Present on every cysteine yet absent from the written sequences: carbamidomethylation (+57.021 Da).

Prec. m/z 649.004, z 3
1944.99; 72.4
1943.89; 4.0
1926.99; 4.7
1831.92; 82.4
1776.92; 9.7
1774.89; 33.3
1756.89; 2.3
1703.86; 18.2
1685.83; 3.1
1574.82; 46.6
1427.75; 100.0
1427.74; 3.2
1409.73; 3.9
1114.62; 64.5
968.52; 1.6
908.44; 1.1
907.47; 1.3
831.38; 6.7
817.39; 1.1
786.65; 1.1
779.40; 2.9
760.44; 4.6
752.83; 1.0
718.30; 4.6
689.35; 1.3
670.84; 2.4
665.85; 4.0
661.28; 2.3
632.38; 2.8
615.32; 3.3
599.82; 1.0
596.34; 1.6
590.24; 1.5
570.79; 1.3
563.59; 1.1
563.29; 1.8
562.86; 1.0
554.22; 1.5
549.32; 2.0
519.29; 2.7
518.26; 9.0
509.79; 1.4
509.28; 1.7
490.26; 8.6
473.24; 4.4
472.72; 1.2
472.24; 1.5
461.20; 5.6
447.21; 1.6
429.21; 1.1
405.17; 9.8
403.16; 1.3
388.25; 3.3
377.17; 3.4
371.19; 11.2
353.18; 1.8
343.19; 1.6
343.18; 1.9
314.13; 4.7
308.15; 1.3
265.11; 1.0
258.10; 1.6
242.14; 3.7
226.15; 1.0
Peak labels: 388.25 y4+, 519.29 y5+ +M, 632.38 y6+ +L, 760.44 y7+ +Q, 509.28 y9++ +KE, 1114.62 y10+ +P, 665.85 y12++ +TD, 1427.75 y13+ +P, 1574.82 y14+ +F, 1703.86 y15+ +E, 1774.89 y16+ +A, 1831.92 y17+ +G, 242.14 b3+ +IGA, 371.19 b4+ +E, 518.26 b5+ +F, 615.32 b6+ +P, 831.38 b8+ +TD, 1685.83 b16+, 549.32 y10-NH3++, 1409.73 y13-H2O+, 779.40 y14-NH3++, 1756.89 y16-H2O+, 907.47 y17-H2O++, 353.18 b4-H2O+, 343.19 a4+, 490.26 a5+, 1944.99 prec+, 461.20 int(FPTD), 596.34 int(PKEQL)
Leading candidate: IGAEFPTDPKEQLMGAIK 99%
Mods: none
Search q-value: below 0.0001
Neutral mass: 1943.990 Da
Order not fixed by the main ion series: T7-D8, K10-E11, G15-A16, I17-K18

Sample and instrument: Protein cleavage by trypsin.